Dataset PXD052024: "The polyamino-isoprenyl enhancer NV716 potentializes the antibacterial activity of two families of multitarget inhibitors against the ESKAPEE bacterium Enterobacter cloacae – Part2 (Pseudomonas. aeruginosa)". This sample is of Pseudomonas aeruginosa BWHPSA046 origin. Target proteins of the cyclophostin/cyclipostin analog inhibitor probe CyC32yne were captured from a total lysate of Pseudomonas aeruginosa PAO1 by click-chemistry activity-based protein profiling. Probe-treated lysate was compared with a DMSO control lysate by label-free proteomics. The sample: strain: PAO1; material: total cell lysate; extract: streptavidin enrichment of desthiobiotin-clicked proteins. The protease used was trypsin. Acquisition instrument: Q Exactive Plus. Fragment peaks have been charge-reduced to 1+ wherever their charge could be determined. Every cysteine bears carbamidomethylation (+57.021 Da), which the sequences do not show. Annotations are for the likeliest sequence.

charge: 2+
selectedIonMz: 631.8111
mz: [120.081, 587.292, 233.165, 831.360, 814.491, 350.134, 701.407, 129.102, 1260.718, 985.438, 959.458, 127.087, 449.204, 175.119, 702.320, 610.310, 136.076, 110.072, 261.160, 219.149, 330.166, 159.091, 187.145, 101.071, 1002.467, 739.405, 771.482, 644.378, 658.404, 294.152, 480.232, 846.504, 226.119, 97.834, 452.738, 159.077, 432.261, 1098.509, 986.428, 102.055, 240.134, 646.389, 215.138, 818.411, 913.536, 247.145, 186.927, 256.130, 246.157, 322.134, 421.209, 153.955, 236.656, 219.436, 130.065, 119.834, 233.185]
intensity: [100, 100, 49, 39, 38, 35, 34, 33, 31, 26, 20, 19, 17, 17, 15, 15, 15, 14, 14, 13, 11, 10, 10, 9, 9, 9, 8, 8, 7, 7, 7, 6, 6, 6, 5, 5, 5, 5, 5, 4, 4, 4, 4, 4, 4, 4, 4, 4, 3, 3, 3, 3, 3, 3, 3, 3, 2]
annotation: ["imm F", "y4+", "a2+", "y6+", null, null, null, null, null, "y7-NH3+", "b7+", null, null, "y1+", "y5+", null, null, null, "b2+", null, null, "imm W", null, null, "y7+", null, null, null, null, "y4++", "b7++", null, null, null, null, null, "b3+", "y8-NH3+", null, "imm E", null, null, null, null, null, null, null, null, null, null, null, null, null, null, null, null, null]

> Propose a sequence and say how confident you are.
* FLK(carb)EDPWER	0.90